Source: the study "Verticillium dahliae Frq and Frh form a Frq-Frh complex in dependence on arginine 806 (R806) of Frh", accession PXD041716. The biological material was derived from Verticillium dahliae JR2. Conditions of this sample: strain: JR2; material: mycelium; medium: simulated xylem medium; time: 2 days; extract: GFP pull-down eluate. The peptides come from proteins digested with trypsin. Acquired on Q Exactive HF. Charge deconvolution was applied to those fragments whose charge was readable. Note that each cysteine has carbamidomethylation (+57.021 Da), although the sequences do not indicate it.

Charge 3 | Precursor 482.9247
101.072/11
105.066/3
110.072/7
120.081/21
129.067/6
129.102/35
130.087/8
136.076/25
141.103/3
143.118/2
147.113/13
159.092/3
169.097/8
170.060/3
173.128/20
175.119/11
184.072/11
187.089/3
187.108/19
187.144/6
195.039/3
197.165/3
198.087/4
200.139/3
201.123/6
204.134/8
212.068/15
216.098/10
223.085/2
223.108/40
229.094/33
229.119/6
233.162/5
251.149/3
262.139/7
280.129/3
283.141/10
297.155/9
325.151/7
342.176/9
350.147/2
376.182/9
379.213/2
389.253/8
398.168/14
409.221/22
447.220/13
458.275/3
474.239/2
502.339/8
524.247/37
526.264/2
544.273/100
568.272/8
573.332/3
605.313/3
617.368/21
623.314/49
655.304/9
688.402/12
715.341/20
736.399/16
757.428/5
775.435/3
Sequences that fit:
1) KFIIDASQPANDK | 0.99
Modifications: none
Formula: C64H103N17O21
Precursor mass error: +0.6 ppm
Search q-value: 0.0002
Protein match: 60S ribosomal protein L22 (BJF96_g2677, A0A2J8CB22)
Location: 19-31
Measured neutral mass: 1445.752 Da
Residues the ladder does not order: K1-I3
Peak annotations:
544.27 y5
129.10 y1-H2O
120.08 imm. F
617.37 b5
398.17 int PAND
147.11 y1
447.22 y4
688.40 b6
101.07 imm. Q
283.14 int PAN
655.30 y6-NH3
376.18 y3
297.16 int QPA
389.25 b3
502.34 b4
130.09 y1-NH3
262.14 y2
757.43 b7-H2O
775.44 b7
526.26 y5-H2O
379.21 b7-H2O^2